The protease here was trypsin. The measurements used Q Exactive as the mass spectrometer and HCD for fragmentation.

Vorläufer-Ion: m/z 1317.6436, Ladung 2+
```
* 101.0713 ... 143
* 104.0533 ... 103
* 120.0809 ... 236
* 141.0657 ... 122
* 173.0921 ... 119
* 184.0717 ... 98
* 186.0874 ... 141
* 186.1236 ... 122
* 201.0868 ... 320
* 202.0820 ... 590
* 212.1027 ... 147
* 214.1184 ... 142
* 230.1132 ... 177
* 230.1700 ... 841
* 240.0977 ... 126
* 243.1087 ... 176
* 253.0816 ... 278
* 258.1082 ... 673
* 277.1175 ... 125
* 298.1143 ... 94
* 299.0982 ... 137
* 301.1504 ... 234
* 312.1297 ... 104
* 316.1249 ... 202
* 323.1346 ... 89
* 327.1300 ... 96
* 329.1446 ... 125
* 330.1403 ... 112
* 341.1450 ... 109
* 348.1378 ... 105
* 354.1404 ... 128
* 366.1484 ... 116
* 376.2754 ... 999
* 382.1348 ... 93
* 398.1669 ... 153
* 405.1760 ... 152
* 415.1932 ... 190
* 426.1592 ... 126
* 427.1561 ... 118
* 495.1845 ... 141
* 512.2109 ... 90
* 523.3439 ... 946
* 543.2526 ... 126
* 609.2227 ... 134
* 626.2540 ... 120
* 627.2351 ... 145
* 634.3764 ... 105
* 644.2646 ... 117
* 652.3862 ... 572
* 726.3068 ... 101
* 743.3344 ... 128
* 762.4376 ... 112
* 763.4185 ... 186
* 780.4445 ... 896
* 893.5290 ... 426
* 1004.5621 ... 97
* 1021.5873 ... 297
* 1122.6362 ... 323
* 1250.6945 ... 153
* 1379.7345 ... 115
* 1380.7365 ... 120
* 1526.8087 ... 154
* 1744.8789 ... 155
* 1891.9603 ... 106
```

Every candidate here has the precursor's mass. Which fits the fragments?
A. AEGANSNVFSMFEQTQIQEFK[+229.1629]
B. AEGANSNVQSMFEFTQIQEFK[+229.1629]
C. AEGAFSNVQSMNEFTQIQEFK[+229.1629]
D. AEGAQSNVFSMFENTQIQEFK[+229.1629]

A: AEGANSNVFSMFEQTQIQEFK[+229.1629].

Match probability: 0.99
Fragment matches:
101.0713,imm. Q
104.0533,imm. M
120.0809,imm. F
173.0921,a2
184.0717,int. NS-H2O
186.0874,int. AN
186.1236,int. NV-CO
201.0868,b2
202.0820,int. NS
214.1184,int. NV
230.1132,a3
230.1700,cleaved tag
240.0977,b3-H2O
243.1087,int. GAN
258.1082,b3
277.1175,int. FE
298.1143,int. NSN-H2O
301.1504,a4
316.1249,int. NSN
329.1446,b4
330.1403,int. GANS
348.1378,int. FSM-H2O
366.1484,int. FSM
376.2754,y1
405.1760,int. FEQ
415.1932,int. NSNV
426.1592,b5-NH3
512.2109,b6-H2O
523.3439,y2
626.2540,b7-H2O
627.2351,b7-NH3
634.3764,y3-H2O
644.2646,b7
652.3862,y3
726.3068,b8-NH3
743.3344,b8
762.4376,y4-H2O
763.4185,y4-NH3
780.4445,y4
893.5290,y5
1004.5621,y6-NH3
1021.5873,y6
1122.6362,y7
1250.6945,y8
1379.7345,y9
1380.7365,y9 13C
1526.8087,y10
1744.8789,y12
1891.9603,y13